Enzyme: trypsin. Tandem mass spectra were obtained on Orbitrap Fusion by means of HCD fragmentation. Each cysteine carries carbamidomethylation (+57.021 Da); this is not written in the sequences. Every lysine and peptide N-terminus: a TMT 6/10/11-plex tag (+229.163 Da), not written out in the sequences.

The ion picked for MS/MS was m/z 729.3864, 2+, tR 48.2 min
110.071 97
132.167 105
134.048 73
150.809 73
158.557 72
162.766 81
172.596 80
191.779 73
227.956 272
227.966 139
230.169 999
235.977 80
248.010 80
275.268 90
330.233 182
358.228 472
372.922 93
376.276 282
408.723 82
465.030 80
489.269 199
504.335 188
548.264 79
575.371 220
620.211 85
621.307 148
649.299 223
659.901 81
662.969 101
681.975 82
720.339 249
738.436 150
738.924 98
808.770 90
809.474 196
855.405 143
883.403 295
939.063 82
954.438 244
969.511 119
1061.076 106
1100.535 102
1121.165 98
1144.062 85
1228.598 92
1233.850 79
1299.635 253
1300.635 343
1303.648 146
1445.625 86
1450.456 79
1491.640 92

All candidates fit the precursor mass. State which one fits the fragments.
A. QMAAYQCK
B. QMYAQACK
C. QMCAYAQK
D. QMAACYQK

Best fit: C
Matched b and y ions stand at 5 for A, 5 for B, 13 for C and 7 for D.

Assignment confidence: 99%
Assignments: y1 (376.28); y2 (504.34); y3 (575.37); y4 (738.44); y5 (809.47); y6 (969.51); y7 (1100.54); b1 (358.23); b2 (489.27); b3 (649.30); b4 (720.34); b5 (883.40); b6 (954.44); a1 (330.23); a3 (621.31); a5 (855.41); whole tag (230.17)